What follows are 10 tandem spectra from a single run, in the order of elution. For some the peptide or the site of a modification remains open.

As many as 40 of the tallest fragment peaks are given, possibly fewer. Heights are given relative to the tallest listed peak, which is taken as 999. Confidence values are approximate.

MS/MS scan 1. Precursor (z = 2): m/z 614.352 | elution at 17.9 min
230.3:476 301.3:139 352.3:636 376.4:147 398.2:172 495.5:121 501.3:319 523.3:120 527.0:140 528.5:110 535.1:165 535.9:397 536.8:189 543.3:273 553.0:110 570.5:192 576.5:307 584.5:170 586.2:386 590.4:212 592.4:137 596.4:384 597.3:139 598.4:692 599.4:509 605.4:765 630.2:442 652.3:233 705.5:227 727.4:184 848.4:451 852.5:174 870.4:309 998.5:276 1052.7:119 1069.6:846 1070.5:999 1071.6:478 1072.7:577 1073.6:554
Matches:
1. (tmt)-AAEELSK(tmt), carrying a sodium ion in place of a proton (+21.982 Da) at an undetermined site 40%
2. something else 60%
Ion assignments:
m/z 301.3: b1
m/z 376.4: y1
m/z 501.3: b3
m/z 576.5: y3
m/z 605.4: precursor-H2O++
m/z 652.3: b4
m/z 727.4: y4
m/z 852.5: b6

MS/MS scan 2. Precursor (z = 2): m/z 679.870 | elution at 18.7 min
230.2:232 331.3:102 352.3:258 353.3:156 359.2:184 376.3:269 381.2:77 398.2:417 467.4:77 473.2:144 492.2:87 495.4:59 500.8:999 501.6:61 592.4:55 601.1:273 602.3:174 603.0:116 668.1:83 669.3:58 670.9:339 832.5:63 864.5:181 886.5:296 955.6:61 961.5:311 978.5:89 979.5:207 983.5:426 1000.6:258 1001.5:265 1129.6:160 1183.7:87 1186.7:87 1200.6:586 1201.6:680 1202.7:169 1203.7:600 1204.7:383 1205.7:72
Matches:
1. (tmt)-ENPVYEK(tmt) and a sodium ion in place of a proton (+21.982 Da), position not fixed by the fragments 90%
Ion assignments:
m/z 331.3: a1
m/z 359.2: b1
m/z 376.3: y1
m/z 473.2: b2
m/z 500.8: y6++
m/z 670.9: precursor-H2O++
m/z 832.5: b5
m/z 886.5: y5
m/z 955.6: a6
m/z 983.5: b6
m/z 1000.6: y6

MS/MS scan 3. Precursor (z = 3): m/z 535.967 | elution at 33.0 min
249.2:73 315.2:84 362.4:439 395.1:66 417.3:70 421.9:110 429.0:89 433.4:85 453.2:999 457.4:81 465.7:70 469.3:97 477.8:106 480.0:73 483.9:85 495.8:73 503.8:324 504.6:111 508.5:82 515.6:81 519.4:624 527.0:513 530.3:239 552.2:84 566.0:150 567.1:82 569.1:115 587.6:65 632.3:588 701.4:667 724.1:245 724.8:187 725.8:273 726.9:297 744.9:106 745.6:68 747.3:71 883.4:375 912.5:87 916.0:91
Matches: not identified

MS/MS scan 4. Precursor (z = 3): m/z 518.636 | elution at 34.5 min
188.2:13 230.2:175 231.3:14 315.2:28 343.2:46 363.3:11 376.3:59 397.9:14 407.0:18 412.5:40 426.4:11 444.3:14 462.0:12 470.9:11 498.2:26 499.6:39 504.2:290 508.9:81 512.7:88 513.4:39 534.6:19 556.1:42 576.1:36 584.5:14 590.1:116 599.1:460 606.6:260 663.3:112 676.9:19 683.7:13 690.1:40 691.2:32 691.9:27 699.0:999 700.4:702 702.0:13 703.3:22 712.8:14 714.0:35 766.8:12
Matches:
1. (tmt)-ITIGQSPTEK(tmt) with a sodium ion in place of a proton (+21.982 Da) (unlocalised) 40%
2. something else 60%
Ion assignments:
m/z 315.2: a1
m/z 343.2: b1
m/z 376.3: y1
m/z 499.6: y7++
m/z 512.7: precursor-H2O+++
m/z 556.1: y8++
m/z 590.1: b9++
m/z 606.6: y9++

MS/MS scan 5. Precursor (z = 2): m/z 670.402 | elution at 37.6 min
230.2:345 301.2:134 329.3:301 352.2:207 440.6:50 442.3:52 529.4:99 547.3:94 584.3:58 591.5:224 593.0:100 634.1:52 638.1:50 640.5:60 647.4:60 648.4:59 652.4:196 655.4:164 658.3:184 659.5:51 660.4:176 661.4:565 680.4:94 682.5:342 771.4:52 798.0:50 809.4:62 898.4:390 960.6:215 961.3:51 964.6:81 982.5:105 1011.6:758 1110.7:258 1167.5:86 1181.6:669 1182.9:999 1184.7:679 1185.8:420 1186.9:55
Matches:
1. (tmt)-VISELNGK(tmt) + a sodium ion in place of a proton (+21.982 Da) (site open) 90%
Ion assignments:
m/z 301.2: a1
m/z 329.3: b1
m/z 440.6: y6-H2O++
m/z 442.3: b2
m/z 529.4: b3
m/z 547.3: y3
m/z 652.4: a4
m/z 660.4: y4
m/z 661.4: precursor-H2O++
m/z 680.4: b4
m/z 898.4: y6
m/z 964.6: b7
m/z 1011.6: y7

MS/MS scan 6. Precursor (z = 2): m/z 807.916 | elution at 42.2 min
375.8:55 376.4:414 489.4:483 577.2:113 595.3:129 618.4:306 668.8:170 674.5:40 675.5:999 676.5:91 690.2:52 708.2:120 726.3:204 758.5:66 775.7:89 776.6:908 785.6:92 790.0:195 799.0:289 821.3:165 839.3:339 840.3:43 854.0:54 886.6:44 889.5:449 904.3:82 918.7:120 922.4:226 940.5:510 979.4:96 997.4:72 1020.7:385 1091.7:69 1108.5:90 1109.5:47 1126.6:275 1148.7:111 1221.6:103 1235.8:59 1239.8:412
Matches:
1. DYTSGAMLTGELK(tmt) 99%
PTMs: a TMT 6/10/11-plex tag on K13
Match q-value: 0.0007
Ion assignments:
m/z 376.4: y1
m/z 489.4: y2
m/z 595.3: b6
m/z 618.4: y3
m/z 668.8: y11++
m/z 675.5: y4
m/z 676.5: y4 isotope
m/z 726.3: b7
m/z 758.5: y5-H2O
m/z 776.6: y5
m/z 799.0: precursor-H2O++
m/z 821.3: b8-H2O
m/z 889.5: y6
m/z 922.4: b9-H2O
m/z 940.5: b9
m/z 979.4: b10-H2O
m/z 997.4: b10
m/z 1020.7: y7
m/z 1091.7: y8
m/z 1108.5: b11-H2O
m/z 1109.5: b11-H2O isotope
m/z 1126.6: b11
m/z 1148.7: y9
m/z 1221.6: b12-H2O
m/z 1235.8: y10
m/z 1239.8: b12

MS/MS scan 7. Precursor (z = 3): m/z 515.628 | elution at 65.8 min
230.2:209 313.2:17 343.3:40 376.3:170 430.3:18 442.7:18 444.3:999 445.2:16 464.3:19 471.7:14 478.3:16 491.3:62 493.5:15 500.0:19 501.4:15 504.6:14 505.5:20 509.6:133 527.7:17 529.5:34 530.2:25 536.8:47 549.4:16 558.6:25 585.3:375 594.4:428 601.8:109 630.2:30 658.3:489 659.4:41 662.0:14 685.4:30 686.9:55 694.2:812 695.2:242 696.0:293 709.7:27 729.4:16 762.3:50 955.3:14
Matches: not identified

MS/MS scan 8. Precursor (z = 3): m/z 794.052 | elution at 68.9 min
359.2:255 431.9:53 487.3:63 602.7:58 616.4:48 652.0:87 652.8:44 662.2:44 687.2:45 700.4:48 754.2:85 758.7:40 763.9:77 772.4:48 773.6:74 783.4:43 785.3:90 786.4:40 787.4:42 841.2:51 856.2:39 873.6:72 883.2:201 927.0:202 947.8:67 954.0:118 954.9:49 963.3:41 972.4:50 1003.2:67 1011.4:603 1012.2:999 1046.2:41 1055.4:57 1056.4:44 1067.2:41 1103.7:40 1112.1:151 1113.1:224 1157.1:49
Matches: no peptide assigned

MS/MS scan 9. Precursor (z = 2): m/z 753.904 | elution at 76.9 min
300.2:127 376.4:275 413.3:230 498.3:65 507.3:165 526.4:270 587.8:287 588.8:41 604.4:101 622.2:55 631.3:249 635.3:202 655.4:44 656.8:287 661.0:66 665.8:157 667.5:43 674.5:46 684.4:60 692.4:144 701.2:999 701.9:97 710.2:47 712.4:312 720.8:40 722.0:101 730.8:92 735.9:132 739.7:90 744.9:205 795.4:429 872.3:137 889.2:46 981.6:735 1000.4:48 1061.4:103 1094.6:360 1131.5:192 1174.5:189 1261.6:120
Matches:
1. DALLLWC(cam)QMK(tmt) 99%
PTMs: carbamidomethylation on C7 and a TMT 6/10/11-plex tag on K10
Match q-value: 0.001
Ion assignments:
m/z 300.2: b3
m/z 376.4: y1
m/z 413.3: b4
m/z 498.3: a5
m/z 507.3: y2
m/z 526.4: b5
m/z 604.4: y7++
m/z 635.3: y3
m/z 661.0: y8++
m/z 684.4: a6
m/z 712.4: b6
m/z 744.9: precursor-H2O++
m/z 795.4: y4
m/z 981.6: y5
m/z 1000.4: b8
m/z 1094.6: y6
m/z 1131.5: b9

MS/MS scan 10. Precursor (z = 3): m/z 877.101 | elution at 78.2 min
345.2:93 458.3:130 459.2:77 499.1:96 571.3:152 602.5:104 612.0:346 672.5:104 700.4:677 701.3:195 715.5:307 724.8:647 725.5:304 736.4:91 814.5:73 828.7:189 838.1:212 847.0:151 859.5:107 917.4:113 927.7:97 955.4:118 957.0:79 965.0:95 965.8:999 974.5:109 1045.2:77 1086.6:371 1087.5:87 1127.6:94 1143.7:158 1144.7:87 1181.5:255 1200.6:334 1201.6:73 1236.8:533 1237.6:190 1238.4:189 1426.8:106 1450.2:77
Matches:
1. (tmt)-DILEPSAPEPEPEC(cam)FGSFK(tmt) + a sodium ion in place of a proton (+21.982 Da) (site open) 90%
Protein match: Gasdermin-D (Gsdmd, Q9D8T2)
Ion assignments:
m/z 345.2: b1
m/z 458.3: b2
m/z 571.3: b3
m/z 612.0: y8++
m/z 700.4: b4
m/z 701.3: b4 isotope
m/z 724.8: y10++
m/z 814.5: y5
m/z 828.7: b13++ or y12-H2O++
m/z 838.1: y12++
m/z 917.4: y14++
m/z 955.4: b7
m/z 965.8: y15++
m/z 974.5: y6
m/z 1045.2: b17-H2O++
m/z 1086.6: y17++
m/z 1127.6: b18++
m/z 1181.5: b9

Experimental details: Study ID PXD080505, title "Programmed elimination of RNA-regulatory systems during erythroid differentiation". The study's record names Homo sapiens and Mus musculus. The sample: material: sorted blood reticulocytes; method: TMT multiplexed, SPS-MS3 with FAIMS; fraction: BPRP fraction 10. Enzyme: trypsin. Fragmentation used: CID. Fragments were measured at unit resolution, so match them within 0.5 m/z.